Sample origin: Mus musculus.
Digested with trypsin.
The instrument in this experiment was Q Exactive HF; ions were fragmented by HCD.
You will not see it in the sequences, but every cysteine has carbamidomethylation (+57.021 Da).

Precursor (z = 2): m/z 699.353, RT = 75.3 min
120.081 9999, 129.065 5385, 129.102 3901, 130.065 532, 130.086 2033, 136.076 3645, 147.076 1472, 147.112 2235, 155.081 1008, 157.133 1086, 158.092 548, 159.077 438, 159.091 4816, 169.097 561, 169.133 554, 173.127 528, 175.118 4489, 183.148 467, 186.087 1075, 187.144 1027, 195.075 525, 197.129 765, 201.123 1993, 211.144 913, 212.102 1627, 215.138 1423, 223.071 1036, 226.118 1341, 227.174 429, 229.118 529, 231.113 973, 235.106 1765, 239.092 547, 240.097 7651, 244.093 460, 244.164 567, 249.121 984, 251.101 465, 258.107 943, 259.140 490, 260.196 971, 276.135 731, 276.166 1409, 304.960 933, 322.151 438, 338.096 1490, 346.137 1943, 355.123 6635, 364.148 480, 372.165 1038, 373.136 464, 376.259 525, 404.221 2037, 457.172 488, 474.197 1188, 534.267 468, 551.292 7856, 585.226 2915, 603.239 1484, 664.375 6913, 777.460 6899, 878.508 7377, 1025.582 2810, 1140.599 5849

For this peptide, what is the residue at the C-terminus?
R, arginine.

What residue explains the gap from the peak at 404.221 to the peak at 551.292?
Taking the difference yields 147.071, in agreement with phenylalanine (F), residue mass 147.068.

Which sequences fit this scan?
* EQDFTLIFQTR - 99%

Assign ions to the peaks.
120.081 immonium F, 158.092 y1-NH3, 175.118 y1, 187.144 internal-TL-CO, 197.129 internal-TL-H2O, 215.138 internal-TL, 227.174 internal-LI, 231.113 internal-FT-H2O, 240.097 b2-H2O, 244.093 internal-QD, 249.121 internal-FT, 258.107 b2, 259.140 y2-NH3, 276.135 internal-FQ, 276.166 y2, 346.137 internal-DFT-H2O, 355.123 b3-H2O, 364.148 internal-DFT, 373.136 b3, 404.221 y3, 534.267 y4-NH3, 551.292 y4, 603.239 b5-H2O, 664.375 y5, 777.460 y6, 878.508 y7, 1025.582 y8, 1140.599 y9

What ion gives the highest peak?
m/z 120.081 = immonium F; the immonium ion of phenylalanine.

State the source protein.
Ubiquitin carboxyl-terminal hydrolase 19 (Usp19, Q3UJD6), residues 357 to 367.

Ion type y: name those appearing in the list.
y1, y2, y3, y4, y5, y6, y7, y8 and y9.